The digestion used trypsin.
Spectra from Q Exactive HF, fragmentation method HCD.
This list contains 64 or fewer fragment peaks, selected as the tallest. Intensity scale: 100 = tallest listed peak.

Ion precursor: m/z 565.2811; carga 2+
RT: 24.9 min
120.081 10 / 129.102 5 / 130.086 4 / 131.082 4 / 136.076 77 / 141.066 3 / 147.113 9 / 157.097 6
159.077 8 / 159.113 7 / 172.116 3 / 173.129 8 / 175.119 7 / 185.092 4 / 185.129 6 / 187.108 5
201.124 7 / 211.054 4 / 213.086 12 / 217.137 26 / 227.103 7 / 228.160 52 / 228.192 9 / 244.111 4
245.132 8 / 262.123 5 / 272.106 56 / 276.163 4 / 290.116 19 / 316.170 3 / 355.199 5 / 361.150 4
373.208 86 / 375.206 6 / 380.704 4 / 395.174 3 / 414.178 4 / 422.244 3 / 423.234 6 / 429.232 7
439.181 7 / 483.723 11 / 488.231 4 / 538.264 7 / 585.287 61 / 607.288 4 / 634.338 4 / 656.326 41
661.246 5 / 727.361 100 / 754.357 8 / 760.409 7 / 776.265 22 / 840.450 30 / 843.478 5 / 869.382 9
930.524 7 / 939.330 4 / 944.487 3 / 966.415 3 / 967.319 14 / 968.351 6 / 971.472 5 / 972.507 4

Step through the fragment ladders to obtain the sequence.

A neutral mass of 1128.548 Da follows from the precursor at m/z 565.2811 with charge 2+.

Stepping through the y ions from the C-terminus, beginning from water plus a proton (19.018):
y1 147.113: +128.095 = K
y3 373.208: +226.095 = a gap that may be E + P (this step gives no order)
y4 488.231: +115.023 = D
y5 585.287: +97.056 = P
y6 656.326: +71.039 = A
y7 727.361: +71.035 = A
y8 840.450: +113.089 = L/I
The last y ion falls 289.10 short of MH+, which corresponds to residues not identified by this step

b ions, from the N-terminus, starting at a proton (1.007):
b2 159.077: +158.070 = a gap that may be A + S, or G + T (this step gives no order)
b3 290.116: +131.039 = M

That gives [gap 158.070]MLAAPD[gap 226.095]K; these steps do not settle the rest. L = Leu or Ile.

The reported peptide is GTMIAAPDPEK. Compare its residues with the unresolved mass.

GT weighs 158.069, for the gap of 158.070.
PE weighs 226.095, for the gap of 226.095.
Its calculated mass is 1128.549 Da, and the precursor gives 1128.548.

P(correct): 99%
Annotated peaks: 129.10 y1-H2O, 130.09 y1-NH3, 131.08 a2, 141.07 b2-H2O, 147.11 y1, 159.08 b2, 185.09 int(PD-CO), 185.13 int(IA), 213.09 int(PD), 217.14 int(MI-CO), 227.10 int(PE), 245.13 int(MI), 262.12 a3, 272.11 b3-H2O, 290.12 b3, 316.17 int(MIA), 355.20 y3-H2O, 373.21 y3, 439.18 int(PDPE), 488.23 y4, 585.29 y5, 656.33 y6, 727.36 y7, 840.45 y8